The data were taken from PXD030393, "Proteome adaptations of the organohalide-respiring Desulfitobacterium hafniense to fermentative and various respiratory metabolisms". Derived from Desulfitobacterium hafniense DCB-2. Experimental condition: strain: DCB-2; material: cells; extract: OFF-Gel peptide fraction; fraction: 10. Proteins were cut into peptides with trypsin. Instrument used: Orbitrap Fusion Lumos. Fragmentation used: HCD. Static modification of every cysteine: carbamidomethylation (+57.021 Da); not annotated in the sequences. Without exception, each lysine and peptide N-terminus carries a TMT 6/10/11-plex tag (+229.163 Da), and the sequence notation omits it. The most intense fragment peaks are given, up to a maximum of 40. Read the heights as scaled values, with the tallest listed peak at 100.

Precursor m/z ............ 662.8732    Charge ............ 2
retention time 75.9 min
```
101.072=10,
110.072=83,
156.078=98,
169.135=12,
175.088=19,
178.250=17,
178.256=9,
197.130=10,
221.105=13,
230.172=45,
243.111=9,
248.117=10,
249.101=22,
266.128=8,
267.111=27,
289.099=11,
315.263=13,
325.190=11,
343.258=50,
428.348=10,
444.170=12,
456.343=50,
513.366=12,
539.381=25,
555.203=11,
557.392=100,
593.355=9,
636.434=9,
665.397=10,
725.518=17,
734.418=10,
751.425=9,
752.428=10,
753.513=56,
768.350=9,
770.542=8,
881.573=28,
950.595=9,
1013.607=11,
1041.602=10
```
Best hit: LITPVQCQH
Assignment confidence: confident, 99%
Lower-ranked matches: nothing close
PTMs: only the fixed ones | Formula: C55[13C]4H98N15[15N]O16S | Calculated monoisotopic mass: 1323.7172 Da | Backbone bonds with an ion: 7 of 8 | From protein: 4Fe-4S ferredoxin iron-sulfur binding domain protein (Dhaf_1510, B8FP37) | Location: 52-60 | Organism: Desulfitobacterium hafniense | Neutral mass: 1323.732 Da | Order taken from the database: P4-V5
Peak assignments:
```
101.072=10 imm. Q,
110.072=83 imm. H,
156.078=98 y1,
169.135=12 int(PV-CO),
175.088=19 ?,
178.250=17 ?,
178.256=9 ?,
197.130=10 int(PV),
221.105=13 ?,
230.172=45 cleaved tag,
243.111=9 ?,
248.117=10 ?,
249.101=22 ?,
266.128=8 y2-H2O,
267.111=27 y2-NH3,
289.099=11 int(QC),
315.263=13 a1,
325.190=11 int(PVQ),
343.258=50 b1,
428.348=10 a2,
444.170=12 y3,
456.343=50 b2,
513.366=12 ?,
539.381=25 b3-H2O,
555.203=11 y4-NH3,
557.392=100 b3,
593.355=9 ?,
636.434=9 b4-H2O,
665.397=10 ?,
725.518=17 a5,
734.418=10 ?,
751.425=9 ?,
752.428=10 ?,
753.513=56 b5,
768.350=9 y6,
770.542=8 ?,
881.573=28 b6,
950.595=9 ?,
1013.607=11 a7,
1041.602=10 b7
```